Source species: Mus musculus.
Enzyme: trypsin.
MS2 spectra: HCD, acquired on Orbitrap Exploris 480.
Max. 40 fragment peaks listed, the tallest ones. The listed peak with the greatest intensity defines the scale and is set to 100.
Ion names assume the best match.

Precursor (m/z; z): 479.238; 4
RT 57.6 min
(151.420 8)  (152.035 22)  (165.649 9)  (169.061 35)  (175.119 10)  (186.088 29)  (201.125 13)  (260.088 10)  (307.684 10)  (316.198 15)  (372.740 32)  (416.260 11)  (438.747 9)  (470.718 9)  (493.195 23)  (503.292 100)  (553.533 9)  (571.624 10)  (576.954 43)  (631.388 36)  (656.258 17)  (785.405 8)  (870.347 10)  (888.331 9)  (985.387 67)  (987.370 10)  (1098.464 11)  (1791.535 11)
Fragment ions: 175.12 = y1 +R, 416.26 = y3 +QL, 503.29 = y4 +S, 631.39 = y5 +K, 316.20 = y5^2, 372.74 = y6^2 +L, 576.95 = y15^3, 186.09 = b2 +GQ, 307.68 = y5-NH3^2, 169.06 = b2-NH3
Sequences that fit:
#1 GQPGDRDDVDDLKSQLR (0.90)
Modified residues: none | Formula: C77H128N26O31 | Share of listed intensity explained: 55% | Bond coverage: 6 of 16 | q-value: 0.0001 | Protein: Nucleoprotein TPR (Tpr, F6ZDS4) | Protein's organism: Mus musculus | Observed mass: 1912.923 Da